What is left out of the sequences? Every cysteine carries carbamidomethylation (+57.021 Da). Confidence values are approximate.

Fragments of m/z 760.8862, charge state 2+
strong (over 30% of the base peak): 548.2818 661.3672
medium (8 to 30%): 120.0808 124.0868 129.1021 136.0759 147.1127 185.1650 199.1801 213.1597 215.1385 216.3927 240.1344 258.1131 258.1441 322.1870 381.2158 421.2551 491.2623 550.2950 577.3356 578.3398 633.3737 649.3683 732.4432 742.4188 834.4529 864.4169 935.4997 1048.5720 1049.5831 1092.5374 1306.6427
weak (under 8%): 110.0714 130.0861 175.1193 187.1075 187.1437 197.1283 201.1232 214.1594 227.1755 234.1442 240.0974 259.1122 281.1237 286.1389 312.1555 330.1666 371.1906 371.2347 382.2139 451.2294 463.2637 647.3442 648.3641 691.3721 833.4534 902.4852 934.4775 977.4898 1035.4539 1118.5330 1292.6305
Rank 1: LTDVDLSYNDLPR, fairly confident, 90%
Monoisotopic mass: 1519.7518 Da; Mass error: +3.9 ppm; Intensity explained: 12%; Measured neutral mass: 1519.758 Da
Peak identities: 136.0759 imm Y; 175.1193 y1; 187.1437 a2; 197.1283 b2-H2O; 215.1385 b2; 312.1555 b3-H2O; 330.1666 b3; 864.4169 y7; 977.4898 y8; 1092.5374 y9; 1306.6427 y11

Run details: The proteins had been digested by trypsin. The instrument was Q Exactive HF-X, and the fragmentation method was HCD.